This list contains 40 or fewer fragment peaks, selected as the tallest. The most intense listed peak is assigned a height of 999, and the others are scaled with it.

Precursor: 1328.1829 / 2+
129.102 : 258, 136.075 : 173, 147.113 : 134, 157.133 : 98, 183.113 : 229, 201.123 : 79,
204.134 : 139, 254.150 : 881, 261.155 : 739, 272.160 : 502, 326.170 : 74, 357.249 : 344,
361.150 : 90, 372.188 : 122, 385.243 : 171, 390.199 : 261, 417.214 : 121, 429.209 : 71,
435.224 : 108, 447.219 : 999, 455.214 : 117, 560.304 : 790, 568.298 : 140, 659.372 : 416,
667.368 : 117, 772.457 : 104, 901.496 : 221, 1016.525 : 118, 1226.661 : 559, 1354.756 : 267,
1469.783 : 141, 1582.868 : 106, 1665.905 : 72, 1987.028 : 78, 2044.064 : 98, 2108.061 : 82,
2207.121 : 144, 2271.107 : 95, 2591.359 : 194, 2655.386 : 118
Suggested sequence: LSAIYGGTYM(+15.99)LDKPIDEIVLGEGGK
Est. probability: 99%
Modified residues: oxidation on M10 | Intensity explained: 94% | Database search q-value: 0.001 | Measured neutral mass: 2654.351 Da | Residues the ladder does not order: L1-S2, G6-M10, P14-I15
Peak assignments: 447.219 is y5, 254.150 is b3-H2O, 560.304 is y6, 261.155 is y3, 1226.661 is y12, 272.160 is b3, 659.372 is y7, 357.249 is a4, 1354.756 is y13, 390.199 is y4, 129.102 is y1-H2O, 183.113 is b2-H2O, 901.496 is y9, 136.075 is imm. Y, 385.243 is b4, 2207.121 is y21-CH4SO, 1469.783 is y14, 568.298 is internal PIDEI, 204.134 is y2, 147.113 is y1, 372.188 is y4-H2O, 1016.525 is y10, 667.368 is internal PIDEIV, 455.214 is internal PIDE, 435.224 is internal SAIY, 1582.868 is y15, 772.457 is y8, 2044.064 is y20-CH4SO, 2271.107 is y21, 2108.061 is y20, 201.123 is b2, 1987.028 is y19-CH4SO, 326.170 is internal PID, 1665.905 is y16-CH4SO, 429.209 is y5-H2O

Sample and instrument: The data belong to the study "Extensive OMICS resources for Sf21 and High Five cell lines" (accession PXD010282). The study covers Spodoptera frugiperda and Trichoplusia ni. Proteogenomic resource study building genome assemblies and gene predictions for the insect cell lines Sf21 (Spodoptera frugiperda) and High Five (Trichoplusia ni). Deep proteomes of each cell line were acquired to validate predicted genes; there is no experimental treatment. The peptides result from digestion with trypsin. Fragments with a clear isotope pattern were recalculated as singly charged ions.